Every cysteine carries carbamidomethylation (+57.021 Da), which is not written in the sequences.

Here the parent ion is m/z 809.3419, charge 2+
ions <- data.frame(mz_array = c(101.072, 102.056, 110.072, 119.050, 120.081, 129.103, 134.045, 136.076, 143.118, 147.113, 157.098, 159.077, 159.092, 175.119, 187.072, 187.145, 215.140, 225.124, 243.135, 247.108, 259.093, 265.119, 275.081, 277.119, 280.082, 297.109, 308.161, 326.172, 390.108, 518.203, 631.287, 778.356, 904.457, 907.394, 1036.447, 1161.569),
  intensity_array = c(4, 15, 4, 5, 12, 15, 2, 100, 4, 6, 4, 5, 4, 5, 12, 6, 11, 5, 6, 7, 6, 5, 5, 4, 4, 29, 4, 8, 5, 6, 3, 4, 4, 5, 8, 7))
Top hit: KNCDLFEEVGEYD
Assignment confidence: almost certain, 99%
Formula: C69H100N16O27S | Theoretical neutral mass: 1616.6665 Da | Matched intensity: 71% | Bond coverage: 7 of 12 | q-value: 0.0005 | Source protein: Albumin (ALB, P35747) | Location: 413-425 | Precursor neutral mass: 1616.669 Da | Peptide ends: one end was not made by the enzyme
Peaks accounted for:
- 102.056: E immonium
- 120.081: F immonium
- 129.103: int VG-CO
- 134.045: y1
- 136.076: Y immonium
- 157.098: int VG
- 159.077: int GE-CO
- 187.072: int GE
- 259.093: int EE
- 275.081: int NC
- 277.119: int FE
- 297.109: y2
- 390.108: int NCD
- 518.203: b4
- 631.287: b5
- 778.356: b6
- 907.394: b7
- 1036.447: b8

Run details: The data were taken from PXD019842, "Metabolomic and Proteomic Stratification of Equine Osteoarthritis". Source species: Equus caballus. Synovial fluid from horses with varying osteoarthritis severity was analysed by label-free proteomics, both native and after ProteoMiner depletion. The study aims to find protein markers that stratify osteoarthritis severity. Recorded for this sample: material: synovial fluid; extract: native (no depletion). Digestion enzyme: trypsin. MS instrument: Q Exactive.